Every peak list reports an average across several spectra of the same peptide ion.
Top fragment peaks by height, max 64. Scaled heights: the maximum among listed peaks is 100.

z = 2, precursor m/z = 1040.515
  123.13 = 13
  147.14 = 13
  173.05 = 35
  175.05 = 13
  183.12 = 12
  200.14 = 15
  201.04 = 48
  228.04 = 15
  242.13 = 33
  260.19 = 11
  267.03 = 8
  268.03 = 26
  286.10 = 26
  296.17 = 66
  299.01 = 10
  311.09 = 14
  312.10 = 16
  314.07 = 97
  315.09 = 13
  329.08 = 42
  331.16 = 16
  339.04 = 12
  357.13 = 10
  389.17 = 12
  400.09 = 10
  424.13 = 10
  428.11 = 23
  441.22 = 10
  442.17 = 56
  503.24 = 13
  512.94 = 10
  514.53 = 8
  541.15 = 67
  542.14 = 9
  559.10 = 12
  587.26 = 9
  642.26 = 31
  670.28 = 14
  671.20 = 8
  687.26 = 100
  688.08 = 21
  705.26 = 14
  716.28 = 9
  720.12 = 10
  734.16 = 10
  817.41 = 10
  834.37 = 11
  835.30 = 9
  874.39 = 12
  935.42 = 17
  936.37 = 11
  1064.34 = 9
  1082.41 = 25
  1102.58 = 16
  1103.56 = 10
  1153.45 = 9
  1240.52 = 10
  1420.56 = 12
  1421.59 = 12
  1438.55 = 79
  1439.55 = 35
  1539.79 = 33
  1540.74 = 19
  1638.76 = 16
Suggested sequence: [Acetyl]-ASLQVTPTSAFTEW[Oxidation]NELK
Probability correct: 0.99
PTMs: acetylation on the N-terminus and oxidation on W14
Intensity explained: 69%
Ions assigned: 687.26: y5-H2O, 314.07: b3, 1438.55: y12, 541.15: b5, 296.17: b3-H2O, 442.17: b4, 201.04: b2, 173.05: a2, 1439.55: y12 isotope, 1539.79: y13, 242.13: y2-H2O, 642.26: b6, 286.10: a3, 1082.41: y8, 688.08: y5-H2O isotope, 1540.74: y13 isotope, 935.42: y7, 1638.76: y14, 705.26: y5, 503.24: y4, 147.14: y1, 1420.56: y12-H2O, 389.17: y3, 183.12: b2-H2O, 834.37: y6, 936.37: y7 isotope, 260.19: y2, 424.13: b4-H2O, 1240.52: y10, 1064.34: y8-H2O, 1153.45: y9, 542.14: b5 isotope

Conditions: Organism of origin: Zea mays. Peptides were fragmented with HCD. The fragment scans are low resolution (about ±0.5 m/z).